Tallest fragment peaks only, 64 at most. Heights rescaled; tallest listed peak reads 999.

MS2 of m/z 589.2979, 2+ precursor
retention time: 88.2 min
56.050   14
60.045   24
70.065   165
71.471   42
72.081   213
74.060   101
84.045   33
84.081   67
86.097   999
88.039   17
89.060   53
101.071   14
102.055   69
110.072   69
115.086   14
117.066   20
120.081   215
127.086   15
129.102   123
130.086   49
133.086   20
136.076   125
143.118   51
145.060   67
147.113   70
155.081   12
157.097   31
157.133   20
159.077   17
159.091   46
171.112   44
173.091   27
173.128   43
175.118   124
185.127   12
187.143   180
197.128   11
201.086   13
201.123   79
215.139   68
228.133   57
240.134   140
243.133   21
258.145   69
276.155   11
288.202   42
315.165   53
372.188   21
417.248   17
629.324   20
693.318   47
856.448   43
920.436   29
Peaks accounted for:
ion	m/z
y1	175.118
y2	288.202
y3	417.248
y5	693.318
y8	920.436
b1	145.060
b2	258.145
b3	315.165
b4	372.188
y5-CH4SO	629.324
y8-CH4SO	856.448
b2-H2O	240.134
a1	117.066
internal-LG-CO	143.118
internal-LG	171.112
internal-LE-CO	215.139
internal-LGG	228.133
internal-LE	243.133
immonium T	74.060
immonium E-H2O	84.045
immonium L/I	86.097
immonium E	102.055
Candidate peptides:
1) [+43.0058]-TLGGLEM[+15.9949]ELR | 0.90
PTMs: carbamylation on the N-terminus and oxidation on M7 | Monoisotopic mass: 1176.5809 Da | Precursor mass error: +0.3 ppm | Explained intensity: 54% | Cleavages seen: 8 of 9 | Source protein: Hypoxia up-regulated protein 1 (HYOU1, Q9Y4L1) | Residues: 269-278 | Taxon: Homo sapiens | Order not fixed by the main ion series: E6-M7

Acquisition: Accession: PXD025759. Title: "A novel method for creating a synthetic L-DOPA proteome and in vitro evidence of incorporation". The sample analysed here came from Homo sapiens. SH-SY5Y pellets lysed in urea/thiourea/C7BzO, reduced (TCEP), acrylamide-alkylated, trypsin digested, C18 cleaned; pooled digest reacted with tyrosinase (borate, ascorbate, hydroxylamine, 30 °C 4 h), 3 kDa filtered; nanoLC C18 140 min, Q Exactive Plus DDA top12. The sample: strain: SH-SY5Y; material: cell lysate tryptic digest (pooled, untreated cells); treatment: tyrosinase conversion; dose: tyrosinase:peptide 1:1. enzyme=trypsin.